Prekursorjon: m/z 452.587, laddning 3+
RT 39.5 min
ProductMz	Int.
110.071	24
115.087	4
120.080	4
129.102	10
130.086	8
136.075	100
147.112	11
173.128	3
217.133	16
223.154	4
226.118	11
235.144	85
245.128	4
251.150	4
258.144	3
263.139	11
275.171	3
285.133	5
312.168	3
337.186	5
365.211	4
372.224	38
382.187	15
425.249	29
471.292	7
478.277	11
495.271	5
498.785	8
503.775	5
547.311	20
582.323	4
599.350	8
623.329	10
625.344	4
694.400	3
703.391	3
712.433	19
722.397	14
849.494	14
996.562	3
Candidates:
1) YVPFHIQVPQK (prob. 99%)
PTMs: none | Monoisotopic mass: 1354.7398 Da | Measured neutral mass: 1354.739 Da
Annotated peaks: 147.112 [y1 +K], 275.171 [y2 +Q], 372.224 [y3 +P], 471.292 [y4 +V], 599.350 [y5 +Q], 712.433 [y6 +I], 849.494 [y7 +H], 425.249 [y7²⁺], 996.562 [y8 +F], 498.785 [y8²⁺], 547.311 [y9²⁺ +P], 365.211 [y9³⁺], 263.139 [b2 +YV], 129.102 [y1-H2O], 130.086 [y1-NH3], 258.144 [y2-NH3], 582.323 [y5-NH3], 245.128 [b2-H2O], 235.144 [a2], 223.154 [internal HI-CO], 226.118 [internal PQ], 251.150 [internal HI], 285.133 [internal FH], 382.187 [internal PFH], 478.277 [internal HIQV], 495.271 [internal PFHI], 623.329 [internal PFHIQ], 722.397 [internal PFHIQV], 110.071 [H immonium], 120.080 [F immonium], 136.075 [Y immonium]

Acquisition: Enzyme used for proteolysis: trypsin. These are HCD spectra acquired on Orbitrap Fusion.